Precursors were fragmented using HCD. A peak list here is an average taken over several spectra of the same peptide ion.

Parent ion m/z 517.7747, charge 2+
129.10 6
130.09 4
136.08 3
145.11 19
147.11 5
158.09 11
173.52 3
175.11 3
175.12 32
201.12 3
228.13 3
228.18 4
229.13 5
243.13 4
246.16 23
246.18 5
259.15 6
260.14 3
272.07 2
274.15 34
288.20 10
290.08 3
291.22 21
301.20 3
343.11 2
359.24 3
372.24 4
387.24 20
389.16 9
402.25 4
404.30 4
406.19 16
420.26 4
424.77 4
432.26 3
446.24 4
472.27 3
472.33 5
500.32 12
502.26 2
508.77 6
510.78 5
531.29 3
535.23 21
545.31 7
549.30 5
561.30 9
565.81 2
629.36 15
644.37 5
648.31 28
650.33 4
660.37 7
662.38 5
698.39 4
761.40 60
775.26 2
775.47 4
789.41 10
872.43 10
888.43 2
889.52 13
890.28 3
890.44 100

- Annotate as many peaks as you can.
  175.12 is y1; 246.16 is y2; 406.19 is y3; 535.23 is y4; 648.31 is y5; 761.40 is y6; 274.15 is b1; 387.24 is b2; 500.32 is b3; 629.36 is b4; 158.09 is y1-NH3; 229.13 is y2-NH3; 389.16 is y3-NH3; 359.24 is a2; 472.33 is a3; 508.77 is p-H2O++; 243.13 is int(IE); 272.07 is int(EC(+57.02)-H2O); 290.08 is int(EC(+57.02)); 145.11 is whole tag

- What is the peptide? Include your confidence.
  (+144.10)-ELIEC(+57.02)AR
Certainty: 99%

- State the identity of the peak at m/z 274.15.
  The ion b1 gives the peak at m/z 274.15; it corresponds to the first residue (E), charge 1+.

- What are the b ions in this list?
  b1, b2, b3 and b4.

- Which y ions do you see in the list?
  y1, y2, y3, y4, y5 and y6.